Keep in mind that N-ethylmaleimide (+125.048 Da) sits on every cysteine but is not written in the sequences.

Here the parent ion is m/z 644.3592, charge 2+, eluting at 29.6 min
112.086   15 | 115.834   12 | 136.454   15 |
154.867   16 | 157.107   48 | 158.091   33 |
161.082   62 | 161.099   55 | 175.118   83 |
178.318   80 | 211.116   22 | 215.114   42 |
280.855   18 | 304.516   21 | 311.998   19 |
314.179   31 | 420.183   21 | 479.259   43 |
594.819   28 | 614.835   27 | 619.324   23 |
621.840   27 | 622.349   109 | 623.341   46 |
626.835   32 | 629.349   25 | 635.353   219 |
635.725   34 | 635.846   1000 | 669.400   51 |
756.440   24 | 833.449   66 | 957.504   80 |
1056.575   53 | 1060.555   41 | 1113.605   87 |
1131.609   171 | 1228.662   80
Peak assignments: 112.086 is immonium R-NH3; 157.107 is y1-H2O+; 158.091 is y1-NH3+; 175.118 is y1+; 211.116 is b2-NH3+; 215.114 is y2-NH3+; 314.179 is y3-NH3+; 479.259 is b9++; 619.324 is y6+; 635.353 is precursor-H2O++; 635.846 is precursor-NH3++; 669.400 is b6+; 756.440 is b7+; 833.449 is y8+; 957.504 is b9+; 1056.575 is b10+; 1060.555 is y10+; 1113.605 is b11+; 1131.609 is y11+
Leading candidate: RANITISNSVGR (prob. 99%)
Modifications: none; Molecular formula: C52H94N20O18; Calculated monoisotopic mass: 1286.7055 Da; Mass error: -1.3 ppm; Explained intensity: 75%; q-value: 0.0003; Precursor neutral mass: 1286.704 Da; Residues the ladder does not order: N3-I4, T5-I6, N8-S9

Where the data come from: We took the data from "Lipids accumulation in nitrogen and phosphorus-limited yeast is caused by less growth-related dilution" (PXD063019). The study covers Yarrowia lipolytica and Rhodotorula toruloides. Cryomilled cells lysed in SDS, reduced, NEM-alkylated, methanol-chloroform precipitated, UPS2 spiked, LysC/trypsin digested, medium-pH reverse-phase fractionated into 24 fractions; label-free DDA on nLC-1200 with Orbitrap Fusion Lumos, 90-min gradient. Sample conditions: strain: IFO0880; material: cells; method: label-free data-dependent acquisition, Orbitrap Fusion Lumos. Enzyme: trypsin. Precursor fragmentation: HCD.